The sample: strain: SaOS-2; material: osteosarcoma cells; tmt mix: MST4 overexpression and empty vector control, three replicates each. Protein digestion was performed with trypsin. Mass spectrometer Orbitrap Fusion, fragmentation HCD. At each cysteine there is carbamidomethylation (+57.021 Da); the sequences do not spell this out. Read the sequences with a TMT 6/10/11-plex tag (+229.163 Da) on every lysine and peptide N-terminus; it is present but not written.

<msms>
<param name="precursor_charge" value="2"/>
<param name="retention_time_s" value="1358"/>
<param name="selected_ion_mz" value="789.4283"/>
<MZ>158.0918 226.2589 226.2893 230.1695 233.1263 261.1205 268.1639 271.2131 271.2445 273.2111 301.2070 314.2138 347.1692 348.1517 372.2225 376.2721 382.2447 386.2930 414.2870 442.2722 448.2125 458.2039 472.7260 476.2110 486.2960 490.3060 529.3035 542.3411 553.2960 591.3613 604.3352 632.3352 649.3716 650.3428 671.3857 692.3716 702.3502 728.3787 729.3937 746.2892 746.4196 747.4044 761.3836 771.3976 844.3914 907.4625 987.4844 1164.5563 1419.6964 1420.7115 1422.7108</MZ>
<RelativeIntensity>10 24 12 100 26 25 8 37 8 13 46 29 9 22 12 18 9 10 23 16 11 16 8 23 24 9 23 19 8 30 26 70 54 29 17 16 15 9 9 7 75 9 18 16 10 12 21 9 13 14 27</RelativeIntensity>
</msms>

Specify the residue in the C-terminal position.
Lysine, written K.

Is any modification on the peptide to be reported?
No, there is none to report.

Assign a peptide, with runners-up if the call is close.
AIQESNDTNK
Certainty: 99%

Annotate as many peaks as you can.
* 230.17 = intact tag
* 273.21 = a_1
* 301.21 = b_1
* 376.27 = y_1
* 386.29 = a_2
* 414.29 = b_2
* 542.34 = b_3
* 591.36 = y_3
* 671.39 = b_4
* 907.46 = y_6
* 987.48 = b_7
* 1164.56 = y_8

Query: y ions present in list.
y1, y3, y6 and y8.